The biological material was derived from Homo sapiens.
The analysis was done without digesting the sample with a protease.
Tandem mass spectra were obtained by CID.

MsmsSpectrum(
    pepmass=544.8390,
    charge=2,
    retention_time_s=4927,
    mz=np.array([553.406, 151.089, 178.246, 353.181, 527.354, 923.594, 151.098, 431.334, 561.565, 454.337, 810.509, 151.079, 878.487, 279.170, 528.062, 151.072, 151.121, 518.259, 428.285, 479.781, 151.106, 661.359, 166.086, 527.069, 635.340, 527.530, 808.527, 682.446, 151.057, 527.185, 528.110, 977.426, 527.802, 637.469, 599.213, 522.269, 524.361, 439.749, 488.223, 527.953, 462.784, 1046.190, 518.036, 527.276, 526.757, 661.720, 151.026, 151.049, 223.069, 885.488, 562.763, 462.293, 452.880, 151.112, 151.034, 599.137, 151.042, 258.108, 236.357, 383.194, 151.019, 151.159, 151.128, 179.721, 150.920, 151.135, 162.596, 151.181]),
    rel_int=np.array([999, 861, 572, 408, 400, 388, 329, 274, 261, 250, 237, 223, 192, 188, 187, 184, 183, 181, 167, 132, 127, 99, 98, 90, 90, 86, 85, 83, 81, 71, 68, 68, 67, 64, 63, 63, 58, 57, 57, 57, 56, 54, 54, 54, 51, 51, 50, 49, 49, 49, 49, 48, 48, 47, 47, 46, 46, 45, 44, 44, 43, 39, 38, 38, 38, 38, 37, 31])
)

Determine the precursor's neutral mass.
The expression (m/z − 1.00728) × 2 evaluates to 1087.663 Da.

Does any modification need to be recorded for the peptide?
Modifications to report: none.

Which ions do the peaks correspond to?
y1 +F = 166.086; y2 +L = 279.170; y5 +VEQ = 635.340; b4 = 454.337; b5 +V = 553.406; b6 +E = 682.446; b7 +Q = 810.509; b8 +L = 923.594; b8^2 = 462.293; y4-H2O = 518.259

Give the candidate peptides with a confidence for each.
KVLLVEQLF, 99%

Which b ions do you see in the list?
b4, b5, b6, b7 and b8.